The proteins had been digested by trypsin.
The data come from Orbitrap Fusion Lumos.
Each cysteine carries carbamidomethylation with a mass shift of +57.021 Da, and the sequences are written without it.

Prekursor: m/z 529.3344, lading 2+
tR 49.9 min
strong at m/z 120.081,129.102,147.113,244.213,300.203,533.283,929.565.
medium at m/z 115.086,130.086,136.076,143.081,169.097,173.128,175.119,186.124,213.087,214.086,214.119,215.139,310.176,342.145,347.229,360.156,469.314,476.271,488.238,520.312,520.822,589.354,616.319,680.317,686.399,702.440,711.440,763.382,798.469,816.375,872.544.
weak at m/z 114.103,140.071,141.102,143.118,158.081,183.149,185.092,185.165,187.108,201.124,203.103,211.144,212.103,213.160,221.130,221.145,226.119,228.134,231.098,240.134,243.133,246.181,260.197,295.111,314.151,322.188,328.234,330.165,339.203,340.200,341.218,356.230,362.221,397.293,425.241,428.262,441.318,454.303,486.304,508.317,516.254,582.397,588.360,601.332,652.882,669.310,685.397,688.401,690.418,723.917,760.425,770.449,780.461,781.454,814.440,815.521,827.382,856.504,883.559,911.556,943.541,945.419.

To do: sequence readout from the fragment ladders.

The neutral mass of the precursor (m/z 529.3344, 2+) is 1056.654 Da.

Start at 19.018 (water plus a proton) and follow the y series from the C-terminus:
y1 147.113: +128.095 = K
y2 260.197: +113.084 = L/I
y3 347.229: +87.032 = S
y4 476.271: +129.042 = E
y5 589.354: +113.083 = L/I
y6 702.440: +113.086 = L/I
y7 815.521: +113.081 = L/I
y8 872.544: +57.023 = G
y9 929.565: +57.021 = G
From the last y ion to the intact peptide (MH+): 128.10 = K

b series, N-terminal residue first, counted from a proton (1.007):
b2 186.124: +185.117 = maybe G + K; order not shown
b4 356.230: +170.106 = maybe A + V, or G + L/I; order not shown
b5 469.314: +113.084 = L/I
b6 582.397: +113.083 = L/I
b7 711.440: +129.043 = E
b8 798.469: +87.029 = S
b9 911.556: +113.087 = L/I
Subtract the last b ion from the whole peptide (MH+, less water): 128.09 = K

This spectrum was matched to KGGLIIESIK, which has a computed mass of 1056.654 Da. The masses do not tell L from I, so that choice is not read from the ladders.

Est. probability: 99%
Matched peaks: y1-H2O at 129.102, y1 at 147.113, y9 at 929.565, y1-NH3 at 130.086, p-NH3++ at 520.822, b8 at 798.469, y3 at 347.229, y8 at 872.544, y5 at 589.354, y6 at 702.440, b2 at 186.124, b7 at 711.440, b2-NH3 at 169.097, b5 at 469.314, y4 at 476.271, b8-H2O at 780.461, b6 at 582.397, y2 at 260.197, int GGLI at 341.218, b9 at 911.556, b4 at 356.230, a5 at 441.318, b3-NH3 at 226.119, int GGL at 228.134, b4-NH3 at 339.203, a4 at 328.234, y8-NH3++ at 428.262, a9 at 883.559, int IES at 330.165, y7 at 815.521